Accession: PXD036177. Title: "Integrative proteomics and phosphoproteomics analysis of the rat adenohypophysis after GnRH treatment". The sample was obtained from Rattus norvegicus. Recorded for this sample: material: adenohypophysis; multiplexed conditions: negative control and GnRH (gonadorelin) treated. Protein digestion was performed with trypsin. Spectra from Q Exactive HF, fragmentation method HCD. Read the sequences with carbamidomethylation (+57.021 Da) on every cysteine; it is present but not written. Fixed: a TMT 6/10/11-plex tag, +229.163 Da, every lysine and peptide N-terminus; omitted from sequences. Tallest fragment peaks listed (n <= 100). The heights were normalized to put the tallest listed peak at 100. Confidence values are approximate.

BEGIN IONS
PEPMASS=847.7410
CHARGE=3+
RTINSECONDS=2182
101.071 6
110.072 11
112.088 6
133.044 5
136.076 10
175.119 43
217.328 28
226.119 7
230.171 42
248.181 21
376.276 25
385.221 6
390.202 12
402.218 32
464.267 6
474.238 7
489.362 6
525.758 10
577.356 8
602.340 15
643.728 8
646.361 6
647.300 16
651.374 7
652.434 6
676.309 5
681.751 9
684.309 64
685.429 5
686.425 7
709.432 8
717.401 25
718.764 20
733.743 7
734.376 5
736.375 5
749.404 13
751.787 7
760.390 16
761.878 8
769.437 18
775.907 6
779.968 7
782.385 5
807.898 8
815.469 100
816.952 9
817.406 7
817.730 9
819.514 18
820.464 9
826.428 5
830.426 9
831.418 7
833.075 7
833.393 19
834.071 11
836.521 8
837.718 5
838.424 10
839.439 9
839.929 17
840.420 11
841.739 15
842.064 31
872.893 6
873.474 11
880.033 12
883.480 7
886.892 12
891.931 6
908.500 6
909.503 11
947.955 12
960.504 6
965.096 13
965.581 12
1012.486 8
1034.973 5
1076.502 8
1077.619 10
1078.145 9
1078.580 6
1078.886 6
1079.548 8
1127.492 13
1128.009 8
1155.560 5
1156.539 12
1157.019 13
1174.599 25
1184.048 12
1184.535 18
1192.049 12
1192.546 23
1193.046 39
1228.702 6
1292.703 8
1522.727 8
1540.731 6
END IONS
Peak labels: none
Putative peptide: none found
Measured neutral mass: 2540.201 Da